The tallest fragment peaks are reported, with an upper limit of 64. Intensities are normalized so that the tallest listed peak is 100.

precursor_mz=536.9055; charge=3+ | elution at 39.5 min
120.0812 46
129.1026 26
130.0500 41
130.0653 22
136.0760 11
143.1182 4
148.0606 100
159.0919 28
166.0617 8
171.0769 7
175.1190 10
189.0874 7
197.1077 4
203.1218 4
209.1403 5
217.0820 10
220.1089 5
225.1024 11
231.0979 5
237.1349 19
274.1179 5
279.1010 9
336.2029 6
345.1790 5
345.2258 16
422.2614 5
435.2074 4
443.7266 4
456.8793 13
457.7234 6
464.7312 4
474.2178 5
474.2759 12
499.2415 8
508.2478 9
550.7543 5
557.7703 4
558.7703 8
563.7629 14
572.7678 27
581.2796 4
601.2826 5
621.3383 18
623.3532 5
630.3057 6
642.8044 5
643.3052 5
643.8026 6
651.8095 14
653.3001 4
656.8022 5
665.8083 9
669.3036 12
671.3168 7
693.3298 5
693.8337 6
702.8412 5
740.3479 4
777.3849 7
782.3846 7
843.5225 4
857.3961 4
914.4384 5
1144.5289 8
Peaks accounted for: y1 148.06, y2 279.10, b2 217.08, b3 345.18, b4 474.22, b6 630.31, b7 777.38, b8 914.44, b8^2 457.72, b9^2 508.25, b10 1144.53, b10^2 572.77, b11^2 665.81, y1-H2O 130.05, b9-H2O^2 499.24, b10-H2O^2 563.76, b11-H2O^2 656.80, a2 189.09, int TE 231.10, imm. F 120.08, imm. W 159.09
Assignment: TDKEGVFHTEWME [confident]
PTMs: none
Chemical formula: C71H101N17O24S
Theoretical neutral mass: 1607.6926 Da
Share of listed intensity explained: 51%
Bond coverage: 10 of 12
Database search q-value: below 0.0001
Protein: 6-phosphogluconate dehydrogenase, decarboxylating (gndA, A0A6L9JIG6)
Position in protein: 456-468

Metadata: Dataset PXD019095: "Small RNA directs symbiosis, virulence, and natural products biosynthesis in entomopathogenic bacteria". Species: Photorhabdus laumondii. Protease for the digest: trypsin. Instrument of acquisition: Q Exactive.